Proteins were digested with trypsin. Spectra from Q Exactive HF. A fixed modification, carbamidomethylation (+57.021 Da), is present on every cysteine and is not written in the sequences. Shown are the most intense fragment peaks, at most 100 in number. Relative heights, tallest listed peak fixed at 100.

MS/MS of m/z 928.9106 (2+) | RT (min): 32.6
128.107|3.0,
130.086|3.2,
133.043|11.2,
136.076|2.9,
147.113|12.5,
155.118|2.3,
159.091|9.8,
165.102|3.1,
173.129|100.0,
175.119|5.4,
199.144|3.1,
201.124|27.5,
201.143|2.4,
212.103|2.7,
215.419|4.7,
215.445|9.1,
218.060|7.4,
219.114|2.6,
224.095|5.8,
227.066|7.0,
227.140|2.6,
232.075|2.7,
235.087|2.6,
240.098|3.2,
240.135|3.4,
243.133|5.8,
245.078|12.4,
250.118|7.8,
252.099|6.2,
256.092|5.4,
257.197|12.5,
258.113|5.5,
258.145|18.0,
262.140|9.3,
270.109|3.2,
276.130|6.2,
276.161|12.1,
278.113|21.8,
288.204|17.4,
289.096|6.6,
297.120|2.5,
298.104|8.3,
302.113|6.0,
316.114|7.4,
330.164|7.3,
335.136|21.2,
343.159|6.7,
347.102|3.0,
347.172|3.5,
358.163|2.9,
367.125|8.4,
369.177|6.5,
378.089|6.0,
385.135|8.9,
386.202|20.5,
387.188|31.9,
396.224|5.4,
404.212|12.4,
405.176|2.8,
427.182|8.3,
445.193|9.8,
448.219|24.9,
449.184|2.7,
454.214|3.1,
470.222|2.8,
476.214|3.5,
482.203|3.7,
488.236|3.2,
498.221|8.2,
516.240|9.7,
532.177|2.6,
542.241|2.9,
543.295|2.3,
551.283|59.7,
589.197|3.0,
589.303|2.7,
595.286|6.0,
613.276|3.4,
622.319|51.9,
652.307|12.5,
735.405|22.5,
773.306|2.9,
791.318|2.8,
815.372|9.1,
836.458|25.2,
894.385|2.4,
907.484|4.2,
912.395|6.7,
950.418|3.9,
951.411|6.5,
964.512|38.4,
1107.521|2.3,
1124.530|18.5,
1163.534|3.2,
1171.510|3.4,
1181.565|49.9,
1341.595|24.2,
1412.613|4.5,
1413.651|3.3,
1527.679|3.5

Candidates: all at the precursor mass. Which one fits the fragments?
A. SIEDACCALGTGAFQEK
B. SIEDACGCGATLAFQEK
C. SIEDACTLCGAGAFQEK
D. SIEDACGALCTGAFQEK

B. The counts of b and y ions that match are 12 for A, 16 for B, 12 for C and 13 for D.

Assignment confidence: 99%
Peak assignments:
mz,ion
147.113,y1
404.212,y3
551.283,y4
622.319,y5
735.405,y6
836.458,y7
907.484,y8
964.512,y9
1124.530,y10
1181.565,y11
1341.595,y12
1412.613,y13
1527.679,y14
201.124,b2
330.164,b3
445.193,b4
130.086,y1-NH3
258.145,y2-H2O
386.202,y3-H2O
387.188,y3-NH3
1107.521,y10-NH3
1163.534,y11-H2O
427.182,b4-H2O
498.221,b5-H2O
173.129,a2
218.060,internal CG
219.114,internal AF
227.066,internal ED-H2O
232.075,internal AC
243.133,internal IE
245.078,internal ED
289.096,internal ACG
298.104,internal EDA-H2O
316.114,internal EDA
347.102,internal DAC
347.172,internal AFQ
358.163,internal IED
378.089,internal CGC
405.176,internal FQE
476.214,internal AFQE
133.043,Imm-C(cam)